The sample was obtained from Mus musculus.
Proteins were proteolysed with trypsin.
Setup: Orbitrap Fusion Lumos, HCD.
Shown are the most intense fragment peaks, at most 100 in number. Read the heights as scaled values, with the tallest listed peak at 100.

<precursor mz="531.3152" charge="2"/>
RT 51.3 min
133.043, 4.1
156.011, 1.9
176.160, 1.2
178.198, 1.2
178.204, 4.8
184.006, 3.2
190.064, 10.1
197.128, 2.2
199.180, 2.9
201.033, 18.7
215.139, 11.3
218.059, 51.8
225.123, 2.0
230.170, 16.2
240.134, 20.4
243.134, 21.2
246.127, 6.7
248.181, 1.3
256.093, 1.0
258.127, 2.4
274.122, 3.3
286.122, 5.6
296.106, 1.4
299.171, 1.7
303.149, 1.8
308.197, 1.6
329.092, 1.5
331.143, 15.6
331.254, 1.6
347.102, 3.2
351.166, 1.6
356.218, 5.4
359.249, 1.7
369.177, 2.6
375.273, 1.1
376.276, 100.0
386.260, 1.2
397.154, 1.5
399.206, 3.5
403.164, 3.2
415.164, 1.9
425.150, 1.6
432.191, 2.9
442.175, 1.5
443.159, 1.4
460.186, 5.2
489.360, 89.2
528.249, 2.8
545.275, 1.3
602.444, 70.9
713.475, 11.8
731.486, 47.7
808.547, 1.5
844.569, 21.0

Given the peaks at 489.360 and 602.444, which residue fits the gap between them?
With a residue mass of 113.084, leucine or isoleucine (L/I) matches the gap of 113.084.

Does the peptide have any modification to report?
Yes. Modification entry: carbamidomethylation on C2 and a TMT 6/10/11-plex tag on K7.

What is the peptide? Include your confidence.
GC(cam)LELIK(tmt)
Posterior probability: 98%
Competing matches: none close

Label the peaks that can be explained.
imm(C(cam)) at 133.04; a2 at 190.06; LE-CO internal at 215.14; b2 at 218.06; LE-H2O internal at 225.12; cleaved tag at 230.17; LE internal at 243.13; C(cam)L-CO internal at 246.13; C(cam)L internal at 274.12; a3 at 303.15; b3 at 331.14; LEL internal at 356.22; y1-NH3 at 359.25; y1 at 376.28; C(cam)LE internal at 403.16; a4 at 432.19; b4-H2O at 442.18; b4 at 460.19; y2 at 489.36; y3 at 602.44; y4-H2O at 713.48; y4 at 731.49; y5 at 844.57

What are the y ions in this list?
y1, y2, y3, y4 and y5.

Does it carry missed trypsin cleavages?
No, none.

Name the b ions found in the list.
b2, b3 and b4.

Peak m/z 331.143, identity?
What appears at m/z 331.143 is b3, namely the first 3 residues (GCL), charge 1+.